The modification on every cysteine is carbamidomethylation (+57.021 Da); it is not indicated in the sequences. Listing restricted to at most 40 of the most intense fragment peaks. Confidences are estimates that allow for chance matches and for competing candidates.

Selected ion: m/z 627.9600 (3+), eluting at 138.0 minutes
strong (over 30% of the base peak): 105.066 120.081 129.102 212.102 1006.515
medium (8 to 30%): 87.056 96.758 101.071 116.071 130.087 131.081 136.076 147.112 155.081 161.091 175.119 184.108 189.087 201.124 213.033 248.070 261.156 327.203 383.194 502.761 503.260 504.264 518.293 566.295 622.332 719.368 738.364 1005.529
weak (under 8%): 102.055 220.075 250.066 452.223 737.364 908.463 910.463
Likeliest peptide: TSPNPTGVFDM[Oxidation]NSGTVNK
How sure: very likely
Next best: none found
Mods: oxidation on M11 | Monoisotopic mass: 1880.8574 Da | Precursor error: +0.4 ppm | Share of listed intensity explained: 34% | Bonds covered: 5 of 17 | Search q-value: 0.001 | Neutral mass: 1880.858 Da | Order not fixed by the main ion series: T1-S2, P3-M11, N12-S13, G14-V16
Ions assigned: 147.11 is y1 +K; 261.16 is y2 +N; 131.08 is y2^2+; 518.29 is y5 +GTV; 719.37 is y7 +NS; 189.09 is b2 +TS; 129.10 is y1-H2O; 130.09 is y1-NH3; 161.09 is a2; 566.30 is PNPTGV internal; 87.06 is imm. N; 120.08 is imm. F

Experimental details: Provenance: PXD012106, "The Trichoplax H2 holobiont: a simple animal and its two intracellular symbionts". Source species: Trichoplax sp. H2. The sample: material: whole animals. Proteolytic enzyme: trypsin. Instrument: Q Exactive, HCD.